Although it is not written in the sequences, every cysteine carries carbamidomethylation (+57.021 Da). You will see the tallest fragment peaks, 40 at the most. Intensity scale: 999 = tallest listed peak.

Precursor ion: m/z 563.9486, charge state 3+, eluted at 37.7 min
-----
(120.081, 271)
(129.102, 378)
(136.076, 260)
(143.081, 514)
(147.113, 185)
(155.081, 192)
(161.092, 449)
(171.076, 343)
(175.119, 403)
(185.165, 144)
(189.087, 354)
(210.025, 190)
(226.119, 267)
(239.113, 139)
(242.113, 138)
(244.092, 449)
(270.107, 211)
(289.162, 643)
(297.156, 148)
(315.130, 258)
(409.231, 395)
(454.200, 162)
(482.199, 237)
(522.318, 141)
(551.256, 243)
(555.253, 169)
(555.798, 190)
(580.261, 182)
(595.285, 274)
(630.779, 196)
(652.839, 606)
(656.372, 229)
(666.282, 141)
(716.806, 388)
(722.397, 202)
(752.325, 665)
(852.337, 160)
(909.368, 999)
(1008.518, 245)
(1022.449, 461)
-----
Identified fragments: [(175.119, "y1"), (226.119, "int(APG)"), (244.092, "b3"), (297.156, "int(AAPG)"), (315.130, "b4"), (409.231, "y3"), (522.318, "y4"), (652.839, "y13++"), (722.397, "y6"), (1008.518, "y9"), (1022.449, "b13-NH3")]
Assignment: GDAAAPGAAGTQAELPHR
P(correct): 90%
Elemental formula: C70H112N24O25; Calculated monoisotopic mass: 1688.8230 Da; Mass error: +0.5 ppm; Cleavages seen: 8 of 17; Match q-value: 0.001; Protein: Protein ERGIC-53 (Lman1, Q9D0F3); Taxon: Mus musculus; Residues whose order the peaks leave open: G1-A3, P6-A9, G10-Q12, A13-E14, P16-H17

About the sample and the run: Biological source: Mus musculus. Protease for the digest: trypsin. The data were collected using HCD fragmentation.